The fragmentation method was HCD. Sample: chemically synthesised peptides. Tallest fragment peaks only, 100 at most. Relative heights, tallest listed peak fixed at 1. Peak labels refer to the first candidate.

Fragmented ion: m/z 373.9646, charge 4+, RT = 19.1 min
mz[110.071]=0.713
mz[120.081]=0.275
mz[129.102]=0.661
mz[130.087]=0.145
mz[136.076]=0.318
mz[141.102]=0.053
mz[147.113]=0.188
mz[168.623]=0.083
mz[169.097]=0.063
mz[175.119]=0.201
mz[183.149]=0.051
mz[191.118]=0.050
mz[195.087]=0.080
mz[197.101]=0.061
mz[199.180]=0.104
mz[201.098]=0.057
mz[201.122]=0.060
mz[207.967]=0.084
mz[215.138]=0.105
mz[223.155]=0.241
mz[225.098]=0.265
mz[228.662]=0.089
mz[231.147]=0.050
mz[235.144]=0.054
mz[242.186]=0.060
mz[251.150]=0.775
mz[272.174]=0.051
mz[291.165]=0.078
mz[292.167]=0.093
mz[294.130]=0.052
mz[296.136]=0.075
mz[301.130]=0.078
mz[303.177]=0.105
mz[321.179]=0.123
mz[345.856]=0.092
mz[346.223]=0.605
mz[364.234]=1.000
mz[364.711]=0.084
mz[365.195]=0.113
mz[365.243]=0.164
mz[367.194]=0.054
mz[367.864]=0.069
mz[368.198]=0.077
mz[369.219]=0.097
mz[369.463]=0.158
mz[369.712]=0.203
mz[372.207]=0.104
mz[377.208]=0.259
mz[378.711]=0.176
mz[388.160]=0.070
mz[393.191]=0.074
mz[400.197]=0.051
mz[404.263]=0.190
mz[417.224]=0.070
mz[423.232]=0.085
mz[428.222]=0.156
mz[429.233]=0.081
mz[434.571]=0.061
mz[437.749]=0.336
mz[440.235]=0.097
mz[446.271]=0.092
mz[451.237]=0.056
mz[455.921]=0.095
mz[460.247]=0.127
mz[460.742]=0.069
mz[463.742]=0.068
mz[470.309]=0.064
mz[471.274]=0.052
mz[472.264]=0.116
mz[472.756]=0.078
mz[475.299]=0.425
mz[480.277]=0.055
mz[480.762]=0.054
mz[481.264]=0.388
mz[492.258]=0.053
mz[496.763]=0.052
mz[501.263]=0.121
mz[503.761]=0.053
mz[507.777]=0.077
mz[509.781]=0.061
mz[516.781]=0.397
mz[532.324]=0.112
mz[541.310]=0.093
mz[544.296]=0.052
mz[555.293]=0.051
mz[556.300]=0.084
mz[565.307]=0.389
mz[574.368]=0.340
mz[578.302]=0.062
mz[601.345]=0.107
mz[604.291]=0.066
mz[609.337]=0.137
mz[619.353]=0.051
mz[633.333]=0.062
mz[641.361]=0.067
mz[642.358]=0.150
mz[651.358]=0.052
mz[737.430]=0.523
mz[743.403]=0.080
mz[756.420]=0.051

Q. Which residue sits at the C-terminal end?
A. Lysine, i.e. K.

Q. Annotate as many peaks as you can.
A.
- 110.071: immonium H
- 129.102: y1-H2O
- 130.087: y1-NH3
- 136.076: immonium Y
- 141.102: internal PA-CO
- 147.113: y1
- 169.097: internal PA
- 197.101: internal SH-CO
- 223.155: a2
- 225.098: internal SH
- 231.147: b4 2+
- 251.150: b2
- 292.167: y7 3+
- 296.136: internal ASH
- 301.130: internal HY
- 321.179: y8 3+
- 346.223: b3-H2O
- 364.234: b3
- 369.219: y6 2+
- 369.463: p-H2O 4+
- 369.712: p-NH3 4+
- 377.208: y10 3+
- 378.711: b7 2+
- 388.160: internal SHY
- 393.191: internal PASH
- 400.197: internal HYV
- 404.263: y3
- 429.233: y7-NH3 2+
- 437.749: y7 2+
- 451.237: b8-H2O 2+
- 460.247: b8 2+
- 472.264: y8-H2O 2+
- 475.299: y4
- 481.264: y8 2+
- 507.777: y9-H2O 2+
- 509.781: b9 2+
- 516.781: y9 2+
- 532.324: b5
- 556.300: y10-H2O 2+
- 565.307: y10 2+
- 574.368: y5
- 601.345: b6-H2O
- 619.353: b6
- 737.430: y6
- 756.420: b7

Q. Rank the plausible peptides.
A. HLLPASHYVATRK (confidence 99%)